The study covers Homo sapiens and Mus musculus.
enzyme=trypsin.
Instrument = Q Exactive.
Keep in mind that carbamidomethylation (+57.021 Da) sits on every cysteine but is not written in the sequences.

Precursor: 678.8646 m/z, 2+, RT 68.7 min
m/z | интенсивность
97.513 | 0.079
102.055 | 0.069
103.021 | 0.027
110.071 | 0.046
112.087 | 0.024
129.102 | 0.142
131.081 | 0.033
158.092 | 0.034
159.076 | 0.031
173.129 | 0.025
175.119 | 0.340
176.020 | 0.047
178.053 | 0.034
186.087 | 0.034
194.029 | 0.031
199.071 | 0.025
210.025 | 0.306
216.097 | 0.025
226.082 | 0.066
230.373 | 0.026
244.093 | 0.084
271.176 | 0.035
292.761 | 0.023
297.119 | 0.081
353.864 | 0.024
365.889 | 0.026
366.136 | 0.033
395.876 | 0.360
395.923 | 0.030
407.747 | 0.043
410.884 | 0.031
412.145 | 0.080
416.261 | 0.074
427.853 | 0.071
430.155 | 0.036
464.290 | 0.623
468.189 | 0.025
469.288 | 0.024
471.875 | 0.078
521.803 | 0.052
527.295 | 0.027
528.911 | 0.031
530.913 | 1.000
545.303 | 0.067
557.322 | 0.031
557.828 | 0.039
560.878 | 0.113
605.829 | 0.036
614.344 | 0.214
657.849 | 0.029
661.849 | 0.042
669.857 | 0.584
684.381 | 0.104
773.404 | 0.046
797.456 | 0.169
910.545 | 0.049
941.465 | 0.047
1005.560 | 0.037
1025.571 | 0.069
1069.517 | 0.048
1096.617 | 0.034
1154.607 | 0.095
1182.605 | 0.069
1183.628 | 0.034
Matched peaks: {"175.119": "y1", "416.261": "y3", "545.303": "y4", "407.747": "y6++", "464.290": "y7++", "521.803": "y8++", "557.322": "y9++", "614.344": "y10++", "244.093": "b2", "430.155": "b4", "941.465": "b8", "1069.517": "b9", "1182.605": "b10", "158.092": "y1-NH3", "271.176": "y2-NH3", "527.295": "y4-H2O", "684.381": "y5-NH3", "797.456": "y6-NH3", "910.545": "y7-NH3", "1025.571": "y8-NH3", "1096.617": "y9-NH3", "605.829": "y10-NH3++", "226.082": "b2-H2O", "297.119": "b3-H2O", "412.145": "b4-H2O", "102.055": "a1", "216.097": "a2", "1154.607": "a10", "669.857": "precursor-H2O++", "186.087": "int NA", "112.087": "imm(R-NH3)", "557.828": "y9++ isotope"}
Peptide call: ENADIIREQIR, probability 99%
Modifications: none; Calculated mass: 1355.7157 Da; Bonds covered: 9 of 10